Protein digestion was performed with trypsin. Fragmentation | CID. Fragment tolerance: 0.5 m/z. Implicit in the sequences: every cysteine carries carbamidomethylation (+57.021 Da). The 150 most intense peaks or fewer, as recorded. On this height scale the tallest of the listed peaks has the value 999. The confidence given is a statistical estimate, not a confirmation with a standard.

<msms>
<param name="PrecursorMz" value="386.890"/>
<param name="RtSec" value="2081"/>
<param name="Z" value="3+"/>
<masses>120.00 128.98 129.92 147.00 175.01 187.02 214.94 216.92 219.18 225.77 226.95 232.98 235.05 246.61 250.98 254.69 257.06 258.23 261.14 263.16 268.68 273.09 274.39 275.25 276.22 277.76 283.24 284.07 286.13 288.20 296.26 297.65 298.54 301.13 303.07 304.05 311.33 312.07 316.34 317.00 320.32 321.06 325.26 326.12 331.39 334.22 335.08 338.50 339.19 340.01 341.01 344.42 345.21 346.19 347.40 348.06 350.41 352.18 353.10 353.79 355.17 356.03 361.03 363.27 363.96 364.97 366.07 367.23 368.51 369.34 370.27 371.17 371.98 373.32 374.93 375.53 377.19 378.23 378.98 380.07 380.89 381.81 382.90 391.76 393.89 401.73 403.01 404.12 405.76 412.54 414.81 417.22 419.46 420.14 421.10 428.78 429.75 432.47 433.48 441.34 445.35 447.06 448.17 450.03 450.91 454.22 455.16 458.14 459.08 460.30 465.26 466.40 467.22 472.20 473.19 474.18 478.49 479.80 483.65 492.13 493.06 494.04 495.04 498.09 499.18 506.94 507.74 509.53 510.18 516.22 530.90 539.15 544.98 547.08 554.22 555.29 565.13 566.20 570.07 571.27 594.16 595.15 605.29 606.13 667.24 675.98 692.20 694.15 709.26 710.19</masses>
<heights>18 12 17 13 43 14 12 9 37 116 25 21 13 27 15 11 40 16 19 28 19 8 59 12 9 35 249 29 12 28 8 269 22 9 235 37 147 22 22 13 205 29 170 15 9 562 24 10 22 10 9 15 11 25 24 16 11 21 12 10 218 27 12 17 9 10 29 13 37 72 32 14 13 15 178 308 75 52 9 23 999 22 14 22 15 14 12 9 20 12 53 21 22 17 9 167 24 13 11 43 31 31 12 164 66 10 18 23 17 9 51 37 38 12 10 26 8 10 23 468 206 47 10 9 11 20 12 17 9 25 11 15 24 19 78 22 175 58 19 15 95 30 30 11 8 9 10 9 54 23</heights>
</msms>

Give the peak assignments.
377.19 y3 | 492.13 y4 | 605.29 y5 | 303.07 y5²⁺ | 339.19 b3 | 554.22 b5 | 334.22 b6²⁺ | 325.26 b6-H2O²⁺ | 380.89 parent-H2O³⁺ | 493.06 y4+i | 555.29 b5+i | 606.13 y5+i

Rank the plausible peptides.
KPLNTLDVMK
Probability: 0.99

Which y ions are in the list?
y3, y4 and y5.

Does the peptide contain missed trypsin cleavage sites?
None.

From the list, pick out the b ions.
b3, b5 and b6.

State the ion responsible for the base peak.
The peak at m/z 380.89 is the ion parent-H2O³⁺, which here means the whole peptide after loss of water.